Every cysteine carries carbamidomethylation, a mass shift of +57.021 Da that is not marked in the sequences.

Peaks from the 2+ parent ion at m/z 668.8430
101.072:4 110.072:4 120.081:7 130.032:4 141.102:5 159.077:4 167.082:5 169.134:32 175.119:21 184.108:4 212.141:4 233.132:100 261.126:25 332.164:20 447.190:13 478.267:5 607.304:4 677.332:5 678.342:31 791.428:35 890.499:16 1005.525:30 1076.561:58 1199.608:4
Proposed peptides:
1) M(+15.99)IADVLAETTTR (very strong)
Theoretical neutral mass: 1335.6704 Da | Error: +0.8 ppm | Explained intensity: 81% | Cleavages seen: 8 of 11 | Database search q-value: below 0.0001 | Protein: Ribosome-recycling factor (frr, A0A4Y4B2C8) | Protein positions: 1-12 | Precursor neutral mass: 1335.671 Da
Ion assignments: 175.119: y1 | 233.132: a2 | 261.126: b2 | 332.164: b3 | 447.190: b4 | 478.267: y4 | 607.304: y5 | 678.342: y6 | 791.428: y7 | 890.499: y8 | 1005.525: y9 | 1076.561: y10

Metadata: The sample originates from Microbacterium sp. Conditions of this sample: strain: HG3. For digestion, trypsin was used. MS/MS acquired on Q Exactive HF.